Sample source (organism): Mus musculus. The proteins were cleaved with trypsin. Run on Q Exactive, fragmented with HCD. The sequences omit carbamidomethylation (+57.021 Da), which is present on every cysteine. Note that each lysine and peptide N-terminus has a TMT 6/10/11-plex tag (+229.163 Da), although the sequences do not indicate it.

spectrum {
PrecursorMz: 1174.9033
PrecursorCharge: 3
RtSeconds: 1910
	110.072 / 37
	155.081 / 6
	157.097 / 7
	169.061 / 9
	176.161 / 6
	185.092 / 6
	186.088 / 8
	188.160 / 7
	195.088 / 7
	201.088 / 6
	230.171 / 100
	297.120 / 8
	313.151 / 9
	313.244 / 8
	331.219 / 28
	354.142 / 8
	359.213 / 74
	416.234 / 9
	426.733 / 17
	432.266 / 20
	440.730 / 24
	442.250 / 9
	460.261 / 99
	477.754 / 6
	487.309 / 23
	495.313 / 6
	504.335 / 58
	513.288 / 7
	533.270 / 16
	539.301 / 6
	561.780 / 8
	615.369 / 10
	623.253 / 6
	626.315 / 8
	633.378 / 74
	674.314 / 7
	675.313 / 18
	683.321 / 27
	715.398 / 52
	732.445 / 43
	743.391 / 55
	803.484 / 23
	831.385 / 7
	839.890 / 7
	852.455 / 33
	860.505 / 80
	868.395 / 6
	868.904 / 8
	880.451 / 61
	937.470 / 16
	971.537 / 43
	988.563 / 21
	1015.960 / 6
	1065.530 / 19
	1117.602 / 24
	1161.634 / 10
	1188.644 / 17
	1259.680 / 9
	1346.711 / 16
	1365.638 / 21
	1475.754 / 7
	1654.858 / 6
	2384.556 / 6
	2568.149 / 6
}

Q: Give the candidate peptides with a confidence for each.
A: ETPWHGQGQDQGQGPSQESAAEQGAVEKQ (confidence 99%)

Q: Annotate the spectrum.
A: imm H 110.072; GP internal 155.081; PS-CO internal 157.097; PS internal 185.092; GQ internal 186.088; HG internal 195.088; AE internal 201.088; whole tag 230.171; PSQ internal 313.151; a1 331.219; b1 359.213; a2 432.266; b5^2 440.730; b2-H2O 442.250; b2 460.261; y2-NH3 487.309; y2 504.335; b7^2 533.270; b3-H2O 539.301; b8^2 561.780; y3-H2O 615.369; y3 633.378; b10-H2O^2 674.314; b10^2 683.321; a4 715.398; y4 732.445; b4 743.391; y5 803.484; b13-NH3^2 831.385; b13^2 839.890; a5 852.455; y6 860.505; b14^2 868.395; b14^2+i 868.904; b5 880.451; b6 937.470; y7-NH3 971.537; y7 988.563; b17-NH3^2 1015.960; b7 1065.530; y8 1117.602; y9 1188.644; y10 1259.680; y11 1346.711; b10 1365.638; y12 1475.754

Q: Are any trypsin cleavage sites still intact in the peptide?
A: 1 found, after K28.

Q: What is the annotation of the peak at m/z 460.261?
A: At m/z 460.261: b2, corresponding to the first 2 residues (ET), charge 1+.